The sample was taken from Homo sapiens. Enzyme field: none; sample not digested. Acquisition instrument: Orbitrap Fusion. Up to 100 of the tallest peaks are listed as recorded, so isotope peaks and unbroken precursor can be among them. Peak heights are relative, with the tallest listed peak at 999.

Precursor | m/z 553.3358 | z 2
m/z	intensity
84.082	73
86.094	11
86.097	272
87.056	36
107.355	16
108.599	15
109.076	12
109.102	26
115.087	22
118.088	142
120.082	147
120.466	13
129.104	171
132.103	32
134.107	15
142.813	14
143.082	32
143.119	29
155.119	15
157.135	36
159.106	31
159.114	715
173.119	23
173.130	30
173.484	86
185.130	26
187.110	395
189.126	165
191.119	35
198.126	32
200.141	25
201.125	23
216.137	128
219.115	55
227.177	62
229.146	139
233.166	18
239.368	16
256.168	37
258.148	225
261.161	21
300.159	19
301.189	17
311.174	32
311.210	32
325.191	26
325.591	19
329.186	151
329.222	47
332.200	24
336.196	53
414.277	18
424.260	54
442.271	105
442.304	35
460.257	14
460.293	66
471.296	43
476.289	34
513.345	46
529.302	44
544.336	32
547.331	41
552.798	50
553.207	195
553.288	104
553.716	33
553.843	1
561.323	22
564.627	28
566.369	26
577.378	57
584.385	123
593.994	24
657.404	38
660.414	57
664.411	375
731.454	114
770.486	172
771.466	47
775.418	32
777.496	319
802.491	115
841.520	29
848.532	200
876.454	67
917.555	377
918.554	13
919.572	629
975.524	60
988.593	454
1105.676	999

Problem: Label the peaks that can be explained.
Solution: 118.088 (y1 +V) | 189.126 (y2 +A) | 336.196 (y3 +F) | 577.378 (y5 +KI) | 664.411 (y6 +S) | 777.496 (y7 +L) | 848.532 (y8 +A) | 919.572 (y9 +A) | 460.293 (y9 2+) | 187.110 (b2 +SV) | 258.148 (b3 +A) | 329.186 (b4 +A) | 442.271 (b5 +L) | 529.302 (b6 +S) | 657.404 (b7 +K) | 770.486 (b8 +I) | 917.555 (b9 +F) | 988.593 (b10 +A) | 311.174 (b4-H2O) | 424.260 (b5-H2O) | 159.114 (a2) | 301.189 (a4) | 414.277 (a5) | 544.336 (p-H2O 2+) | 1105.676 (p) | 115.087 (int. AA-CO) | 143.082 (int. AA) | 157.135 (int. AL-CO) | 173.130 (int. LS-CO) | 185.130 (int. AL) | 191.119 (int. FA-CO) | 198.126 (int. SK-H2O) | 201.125 (int. LS) | 216.137 (int. SK) | 219.115 (int. FA) | 233.166 (int. IF-CO) | 256.168 (int. AAL) | 261.161 (int. IF) | 311.210 (int. LSK-H2O) | 329.222 (int. LSK) | 332.200 (int. IFA) | 442.304 (int. LSKI) | 476.289 (int. SKIF) | 84.082 (K-NH3 immonium) | 86.097 (L/I immonium) | 120.082 (F immonium) | 918.554 (b9 13C)

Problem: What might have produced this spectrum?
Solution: SVAALSKIFAV, 0.99